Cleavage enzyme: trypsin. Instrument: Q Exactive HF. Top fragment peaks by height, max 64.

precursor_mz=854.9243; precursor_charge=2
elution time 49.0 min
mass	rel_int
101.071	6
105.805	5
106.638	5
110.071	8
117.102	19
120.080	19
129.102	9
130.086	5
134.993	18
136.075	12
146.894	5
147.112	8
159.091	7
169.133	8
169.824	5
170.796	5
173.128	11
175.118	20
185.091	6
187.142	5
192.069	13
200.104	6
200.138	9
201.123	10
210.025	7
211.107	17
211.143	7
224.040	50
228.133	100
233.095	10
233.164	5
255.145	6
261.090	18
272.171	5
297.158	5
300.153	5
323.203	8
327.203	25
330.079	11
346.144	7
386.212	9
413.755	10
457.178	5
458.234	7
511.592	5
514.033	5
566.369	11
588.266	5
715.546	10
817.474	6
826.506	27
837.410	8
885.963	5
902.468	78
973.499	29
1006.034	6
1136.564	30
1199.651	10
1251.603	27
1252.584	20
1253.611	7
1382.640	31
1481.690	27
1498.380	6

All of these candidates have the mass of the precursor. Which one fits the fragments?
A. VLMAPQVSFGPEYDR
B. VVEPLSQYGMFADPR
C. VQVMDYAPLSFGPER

C, i.e. VQVMDYAPLSFGPER.

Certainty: 98%
Identified fragments: 101.071 [imm. Q]; 120.080 [imm. F]; 136.075 [imm. Y]; 173.128 [int. LS-CO]; 175.118 [y1]; 200.138 [a2]; 201.123 [int. LS]; 211.107 [b2-NH3]; 211.143 [int. PL]; 228.133 [b2]; 327.203 [b3]; 346.144 [int. VMD]; 458.234 [y4]; 902.468 [y8]; 973.499 [y9]; 1136.564 [y10]; 1251.603 [b11]; 1382.640 [y12]; 1481.690 [y13]